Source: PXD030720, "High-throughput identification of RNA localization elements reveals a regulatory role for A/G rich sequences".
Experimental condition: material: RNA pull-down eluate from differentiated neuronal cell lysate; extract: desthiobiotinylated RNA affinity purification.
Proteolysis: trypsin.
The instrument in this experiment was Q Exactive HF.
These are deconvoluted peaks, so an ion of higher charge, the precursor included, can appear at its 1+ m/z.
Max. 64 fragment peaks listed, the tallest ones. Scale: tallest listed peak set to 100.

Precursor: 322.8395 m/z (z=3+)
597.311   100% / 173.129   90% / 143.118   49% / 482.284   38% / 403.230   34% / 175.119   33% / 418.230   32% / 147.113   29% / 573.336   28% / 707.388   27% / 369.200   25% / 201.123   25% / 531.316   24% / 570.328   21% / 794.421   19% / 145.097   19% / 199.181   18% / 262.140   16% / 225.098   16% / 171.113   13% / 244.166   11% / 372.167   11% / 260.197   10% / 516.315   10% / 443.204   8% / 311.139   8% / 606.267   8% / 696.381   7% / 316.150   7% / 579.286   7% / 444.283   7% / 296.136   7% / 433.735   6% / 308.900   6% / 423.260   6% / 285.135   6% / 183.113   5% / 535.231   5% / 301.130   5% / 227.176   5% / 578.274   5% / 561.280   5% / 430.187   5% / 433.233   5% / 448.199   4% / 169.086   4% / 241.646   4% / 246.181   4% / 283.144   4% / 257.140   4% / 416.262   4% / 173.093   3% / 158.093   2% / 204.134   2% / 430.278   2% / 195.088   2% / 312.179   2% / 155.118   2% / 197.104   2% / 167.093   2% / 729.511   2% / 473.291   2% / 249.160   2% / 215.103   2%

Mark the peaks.
147.11 y1, 260.20 y2, 423.26 y3, 570.33 y4, 707.39 y5, 794.42 y6, 433.23 y7^2+, 173.09 b2, 145.10 a2

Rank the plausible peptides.
TASHFYIK
Confidence: very strong

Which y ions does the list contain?
y1, y2, y3, y4, y5, y6 and y7.

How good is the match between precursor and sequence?
That is an error of -0.4 ppm, since the calculated m/z is 322.8396.